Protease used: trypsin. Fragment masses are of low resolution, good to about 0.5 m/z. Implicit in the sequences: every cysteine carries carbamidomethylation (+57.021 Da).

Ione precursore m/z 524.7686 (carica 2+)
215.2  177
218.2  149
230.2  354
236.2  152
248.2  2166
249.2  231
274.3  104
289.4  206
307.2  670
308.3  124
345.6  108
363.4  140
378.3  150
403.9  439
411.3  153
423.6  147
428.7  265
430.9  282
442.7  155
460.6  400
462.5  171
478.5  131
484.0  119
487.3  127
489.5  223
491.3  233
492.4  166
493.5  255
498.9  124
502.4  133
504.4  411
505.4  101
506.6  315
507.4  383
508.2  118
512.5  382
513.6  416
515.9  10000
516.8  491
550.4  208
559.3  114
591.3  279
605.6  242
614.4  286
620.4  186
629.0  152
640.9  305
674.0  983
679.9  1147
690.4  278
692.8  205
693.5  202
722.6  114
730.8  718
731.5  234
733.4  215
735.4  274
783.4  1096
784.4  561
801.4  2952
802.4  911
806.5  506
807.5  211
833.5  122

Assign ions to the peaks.
- 248.2: y2
- 491.3: y4
- 806.5: y6
- 801.4: b6
- 230.2: y2-H2O
- 783.4: b6-H2O
- 515.9: parent-H2O++
- 802.4: b6 M+1
- 807.5: y6 M+1

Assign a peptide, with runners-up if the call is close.
ELWEKDTK (prob. 99%)

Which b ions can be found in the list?
b6.